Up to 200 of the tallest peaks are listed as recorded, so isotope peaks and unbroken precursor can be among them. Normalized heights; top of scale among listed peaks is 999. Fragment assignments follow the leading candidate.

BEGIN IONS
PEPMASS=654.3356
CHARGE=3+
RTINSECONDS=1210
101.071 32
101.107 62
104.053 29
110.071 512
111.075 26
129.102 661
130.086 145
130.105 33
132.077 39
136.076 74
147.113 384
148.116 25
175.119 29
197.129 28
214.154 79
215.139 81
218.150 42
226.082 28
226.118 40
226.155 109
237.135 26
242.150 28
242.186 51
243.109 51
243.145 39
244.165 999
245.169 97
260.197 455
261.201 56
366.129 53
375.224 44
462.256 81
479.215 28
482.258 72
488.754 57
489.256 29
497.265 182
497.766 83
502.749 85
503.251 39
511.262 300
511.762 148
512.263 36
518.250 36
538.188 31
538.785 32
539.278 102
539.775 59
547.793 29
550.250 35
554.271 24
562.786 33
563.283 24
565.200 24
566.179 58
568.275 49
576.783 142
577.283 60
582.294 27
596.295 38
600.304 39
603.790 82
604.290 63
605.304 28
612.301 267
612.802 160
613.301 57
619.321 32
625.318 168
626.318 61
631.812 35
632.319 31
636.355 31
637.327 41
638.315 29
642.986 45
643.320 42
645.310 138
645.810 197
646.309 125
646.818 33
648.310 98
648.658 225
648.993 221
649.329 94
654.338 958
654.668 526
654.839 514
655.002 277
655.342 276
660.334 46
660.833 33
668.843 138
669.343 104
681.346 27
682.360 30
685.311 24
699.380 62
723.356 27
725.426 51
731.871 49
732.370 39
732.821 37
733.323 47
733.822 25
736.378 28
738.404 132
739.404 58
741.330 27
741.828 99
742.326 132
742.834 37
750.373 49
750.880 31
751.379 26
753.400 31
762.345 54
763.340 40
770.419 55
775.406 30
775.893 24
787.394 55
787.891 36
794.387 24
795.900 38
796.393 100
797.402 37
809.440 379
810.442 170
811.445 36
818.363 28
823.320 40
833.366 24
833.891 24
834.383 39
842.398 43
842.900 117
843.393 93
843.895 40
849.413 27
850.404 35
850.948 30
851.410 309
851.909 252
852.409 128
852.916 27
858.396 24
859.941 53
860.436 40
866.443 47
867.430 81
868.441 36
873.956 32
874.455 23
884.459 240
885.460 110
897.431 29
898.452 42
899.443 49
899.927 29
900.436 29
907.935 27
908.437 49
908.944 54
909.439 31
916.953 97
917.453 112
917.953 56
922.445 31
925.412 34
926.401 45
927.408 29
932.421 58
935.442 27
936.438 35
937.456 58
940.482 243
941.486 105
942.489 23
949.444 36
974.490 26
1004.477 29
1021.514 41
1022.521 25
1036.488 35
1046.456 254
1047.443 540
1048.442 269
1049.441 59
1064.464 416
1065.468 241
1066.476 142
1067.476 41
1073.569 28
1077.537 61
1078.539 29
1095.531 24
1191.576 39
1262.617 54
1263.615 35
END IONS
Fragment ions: y1+ +K at 147.113, y2+ +L at 260.197, y3+ +D at 375.224, y4+ +S at 462.256, y5+ +Y at 625.318, y6+ +I at 738.404, y7+ +A at 809.440, y8+ +M at 940.482, y9+ +H at 1077.537, y9++ at 539.278, y10+ +N at 1191.576, y10++ at 596.295, y11+ +A at 1262.617, y11++ at 631.812, y12++ +V at 681.346, y13++ +T at 731.871, y14++ +Q at 795.900, y16++ +NQ at 916.953, b2+ +KN at 243.145, b5+ +QQT at 600.304, b6+ +V at 699.380, b7+ +A at 770.419, b8+ +N at 884.459, b9+ +H at 1021.514, b9++ at 511.262, b10++ +M at 576.783, b11++ +A at 612.301, b12++ +I at 668.843, b13++ +Y at 750.373, b15++ +SD at 851.410, y1-H2O+ at 129.102, y1-NH3+ at 130.086, y2-H2O+ at 242.186, y13-NH3++ at 723.356, y14-NH3++ at 787.394, y16-NH3++ at 908.437, b2-NH3+ at 226.118, b5-H2O+ at 582.294, b8-H2O+ at 866.443, b8-NH3+ at 867.430, b9-NH3++ at 502.749, b10-NH3++ at 568.275, b11-NH3++ at 603.790, b12-NH3++ at 660.334, b15-H2O++ at 842.398, b15-NH3++ at 842.900, a1+ at 101.107, precursor-NH3+++ at 648.658, precursor+++ at 654.338, int NQ at 243.109, int YSD at 366.129, int IYSD at 479.215, Q immonium at 101.071, M immonium at 104.053, H immonium at 110.071, Y immonium at 136.076, H immonium M+1 at 111.075, y1-H2O+ M+1 at 130.105, y1+ M+1 at 148.116, y2+ M+1 at 261.201, b9-NH3++ M+1 at 503.251, b9++ M+1 at 511.762, b9++ M+2 at 512.263, y9++ M+1 at 539.775, b10++ M+1 at 577.283, b11-NH3++ M+1 at 604.290, b11++ M+1 at 612.802, b11++ M+2 at 613.301, y5+ M+1 at 626.318, precursor-NH3+++ M+1 at 648.993, precursor-NH3+++ M+2 at 649.329, precursor+++ M+1 at 654.668, precursor+++ M+2 at 655.002, precursor+++ M+3 at 655.342, b12-NH3++ M+1 at 660.833, b12++ M+1 at 669.343, y13++ M+1 at 732.370, y6+ M+1 at 739.404, b13++ M+1 at 750.880, b13++ M+2 at 751.379, y14-NH3++ M+1 at 787.891, y7+ M+1 at 810.442, y7+ M+2 at 811.445, b15++ M+1 at 851.909, b15++ M+2 at 852.409, b15++ M+3 at 852.916, b8+ M+1 at 885.460, y16-NH3++ M+1 at 908.944, y16-NH3++ M+2 at 909.439, y16++ M+1 at 917.453, y16++ M+2 at 917.953, y8+ M+1 at 941.486, y8+ M+2 at 942.489, b9+ M+1 at 1022.521, y9+ M+1 at 1078.539, y11+ M+1 at 1263.615
Matches: {"KNQQTVANHMAIYSDLK": "99%"}
Modified residues: none | Formula: C84H137N25O27S | Monoisotopic mass: 1959.9836 Da | Precursor error: +0.7 ppm | Intensity explained: 59% | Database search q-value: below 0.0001 | From protein: Sulfatase (Amuc_1074, B2UR15) | Protein's organism: Akkermansia muciniphila | Neutral mass: 1959.985 Da | Residues whose order the peaks leave open: none

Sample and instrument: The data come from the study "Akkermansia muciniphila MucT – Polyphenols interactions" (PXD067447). Organism(s): Akkermansia muciniphila ATCC BAA-835. Sample details: strain: MucT (ATCC BAA-835); material: cells; medium: basal medium; treatment: vehicle control; time: 12 h. Proteins were cut into peptides with trypsin. Mass spectrometer Orbitrap Exploris 480, fragmentation HCD.